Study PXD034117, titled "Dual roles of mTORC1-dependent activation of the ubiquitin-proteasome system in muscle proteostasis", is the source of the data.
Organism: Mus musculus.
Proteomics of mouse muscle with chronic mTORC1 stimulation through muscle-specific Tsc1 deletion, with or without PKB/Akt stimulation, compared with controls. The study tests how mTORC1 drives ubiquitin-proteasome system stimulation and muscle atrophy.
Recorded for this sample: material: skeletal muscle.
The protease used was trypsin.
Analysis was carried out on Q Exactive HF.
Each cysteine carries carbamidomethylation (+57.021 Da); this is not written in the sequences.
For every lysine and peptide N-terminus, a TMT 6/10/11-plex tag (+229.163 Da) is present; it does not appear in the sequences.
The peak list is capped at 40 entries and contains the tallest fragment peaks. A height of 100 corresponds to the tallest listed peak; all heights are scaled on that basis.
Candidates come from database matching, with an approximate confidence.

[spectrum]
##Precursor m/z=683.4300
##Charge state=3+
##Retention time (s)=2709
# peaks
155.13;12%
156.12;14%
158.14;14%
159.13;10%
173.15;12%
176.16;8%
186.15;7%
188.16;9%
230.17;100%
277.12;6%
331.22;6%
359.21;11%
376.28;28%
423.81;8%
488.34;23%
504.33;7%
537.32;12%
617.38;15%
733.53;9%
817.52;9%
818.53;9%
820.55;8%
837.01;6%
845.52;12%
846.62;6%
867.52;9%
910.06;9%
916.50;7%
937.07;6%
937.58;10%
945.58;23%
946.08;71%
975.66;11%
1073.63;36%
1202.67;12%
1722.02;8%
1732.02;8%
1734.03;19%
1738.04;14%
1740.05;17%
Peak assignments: {"376.28": "y1 +K", "733.53": "y2 +K", "846.62": "y3 +L", "423.81": "y3(2+)", "975.66": "y4 +E", "488.34": "y4(2+)", "359.21": "b1 +E", "845.52": "b3 +KE", "1073.63": "b5 +LD", "537.32": "b5(2+)", "1202.67": "b6 +E", "837.01": "b8(2+) +LK", "331.22": "a1", "817.52": "a3", "230.17": "whole tag", "818.53": "a3+i"}
Putative peptide: EKELDELKK [0.90]
Monoisotopic mass: 2047.2700 Da; Intensity explained: 48%; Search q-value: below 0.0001; Stretches of unproven order: K2-E3, L4-D5